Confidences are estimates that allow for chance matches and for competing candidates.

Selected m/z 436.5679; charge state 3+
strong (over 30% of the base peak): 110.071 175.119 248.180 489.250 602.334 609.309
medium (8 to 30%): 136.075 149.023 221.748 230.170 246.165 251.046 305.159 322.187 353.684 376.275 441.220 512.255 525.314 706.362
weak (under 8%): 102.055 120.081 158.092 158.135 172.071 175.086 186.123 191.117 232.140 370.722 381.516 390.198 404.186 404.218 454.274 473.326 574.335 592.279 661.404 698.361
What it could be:
1. [+229.1629]-SGDLPPAHER	99%
Chemical formula: C53[13C]4H91N16[15N]O18
Calculated monoisotopic mass: 1306.6833 Da
Explained intensity: 64%
Backbone bonds with an ion: 6 of 9
Measured neutral mass: 1306.682 Da
Order taken from the database: S1-D3, H8-E9
Marked peaks:
489.250,b3
609.309,y5
602.334,b4
175.119,y1
110.071,immonium H
353.684,y6(2+)
230.170,tag ion
305.159,y5(2+)
512.255,y4
706.362,y6
441.220,y3
592.279,y5-NH3
158.092,y1-NH3
574.335,a4
102.055,immonium E

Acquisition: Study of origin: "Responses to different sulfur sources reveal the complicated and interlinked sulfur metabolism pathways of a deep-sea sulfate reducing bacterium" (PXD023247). Biological source: Oceanidesulfovibrio marinus. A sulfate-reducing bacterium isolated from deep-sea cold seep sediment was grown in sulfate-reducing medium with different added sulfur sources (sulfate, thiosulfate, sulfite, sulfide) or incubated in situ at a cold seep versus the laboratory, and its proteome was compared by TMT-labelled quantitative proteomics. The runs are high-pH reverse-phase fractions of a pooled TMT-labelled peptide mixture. The protease here was trypsin. Measured on Q Exactive Plus (HCD).